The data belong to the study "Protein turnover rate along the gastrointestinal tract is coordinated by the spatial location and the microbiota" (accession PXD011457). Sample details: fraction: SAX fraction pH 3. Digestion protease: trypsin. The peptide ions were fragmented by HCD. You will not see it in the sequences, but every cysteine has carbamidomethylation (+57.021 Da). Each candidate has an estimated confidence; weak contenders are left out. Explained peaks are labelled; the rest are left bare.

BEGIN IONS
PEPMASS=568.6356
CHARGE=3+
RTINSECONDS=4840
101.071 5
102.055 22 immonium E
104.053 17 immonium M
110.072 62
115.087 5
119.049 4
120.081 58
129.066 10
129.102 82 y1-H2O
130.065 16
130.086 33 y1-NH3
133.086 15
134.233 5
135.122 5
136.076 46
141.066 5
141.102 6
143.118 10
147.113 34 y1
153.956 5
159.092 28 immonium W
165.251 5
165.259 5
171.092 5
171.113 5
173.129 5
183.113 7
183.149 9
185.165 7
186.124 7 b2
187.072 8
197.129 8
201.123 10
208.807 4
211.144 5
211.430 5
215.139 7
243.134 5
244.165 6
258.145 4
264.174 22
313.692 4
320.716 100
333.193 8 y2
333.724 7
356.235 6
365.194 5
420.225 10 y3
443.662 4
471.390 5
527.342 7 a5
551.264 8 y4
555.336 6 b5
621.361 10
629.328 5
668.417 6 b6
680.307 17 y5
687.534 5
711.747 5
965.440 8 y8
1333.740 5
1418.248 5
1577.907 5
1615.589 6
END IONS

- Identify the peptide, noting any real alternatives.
  GKRNVLAGEVEMSWK
Est. probability: 99%

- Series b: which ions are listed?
  b2, b5 and b6.

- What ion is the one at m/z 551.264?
  The ion at m/z 551.264 is y4, corresponding to the last 4 residues (MSWK), charge 1+.